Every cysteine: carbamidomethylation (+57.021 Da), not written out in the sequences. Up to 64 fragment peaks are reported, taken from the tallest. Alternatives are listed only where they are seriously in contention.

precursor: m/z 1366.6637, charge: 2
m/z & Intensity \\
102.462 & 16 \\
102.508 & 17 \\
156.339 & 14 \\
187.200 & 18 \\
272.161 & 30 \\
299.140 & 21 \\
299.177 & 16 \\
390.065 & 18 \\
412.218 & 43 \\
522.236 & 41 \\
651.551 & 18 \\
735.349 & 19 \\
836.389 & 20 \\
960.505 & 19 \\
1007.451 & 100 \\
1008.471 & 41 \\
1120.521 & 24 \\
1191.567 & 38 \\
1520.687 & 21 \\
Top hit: SAIVSAFYTGTSENLAIGNTNVCNTK (90%)
Mass error: +0.2 ppm; Bond coverage: 7 of 25; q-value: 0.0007
Peak labels:
272.161	b3
522.236	y4
735.349	y6
836.389	y7
1007.451	y9
1120.521	y10
1191.567	y11

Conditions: Cleavage enzyme: trypsin. Instrument | Orbitrap Fusion. Peaks come from MaxQuant's processed lists, in which most multiply charged fragments are given as 1+.